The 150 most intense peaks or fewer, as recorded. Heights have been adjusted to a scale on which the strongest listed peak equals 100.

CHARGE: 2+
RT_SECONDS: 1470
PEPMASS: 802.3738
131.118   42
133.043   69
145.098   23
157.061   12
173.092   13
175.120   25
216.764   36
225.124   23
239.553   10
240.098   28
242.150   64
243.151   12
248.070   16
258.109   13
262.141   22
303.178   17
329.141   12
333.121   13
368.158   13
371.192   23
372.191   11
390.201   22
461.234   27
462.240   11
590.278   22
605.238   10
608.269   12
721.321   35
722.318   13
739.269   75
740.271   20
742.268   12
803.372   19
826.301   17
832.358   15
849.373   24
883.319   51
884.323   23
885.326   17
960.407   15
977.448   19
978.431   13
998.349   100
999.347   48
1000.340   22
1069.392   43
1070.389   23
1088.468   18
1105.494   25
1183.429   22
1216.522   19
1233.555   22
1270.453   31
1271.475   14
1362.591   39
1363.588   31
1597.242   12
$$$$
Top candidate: LQEQQQQMEAQDK - 99%
Bond coverage: 10 of 12
Observed mass: 1602.733 Da
Stretches of unproven order: L1-Q2, D12-K13
Peak identities: 242.150 b2, 1362.591 y11, 721.321 y6, 1363.588 y11 M+1, 461.234 y4, 1105.494 y9, 849.373 y7, 225.124 b2-NH3, 371.192 b3, 590.278 y5, 1233.555 y10, 262.141 y2, 390.201 y3, 977.448 y8, 1216.522 y10-NH3, 1088.468 y9-NH3, 832.358 y7-NH3, 960.407 y8-NH3, 722.318 y6 M+1, 243.151 b2 M+1, 608.269 y10-H2O++, 372.191 y3-H2O, 462.240 y4 M+1

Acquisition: Protease for the digest: trypsin. The instrument used was Q Exactive HF.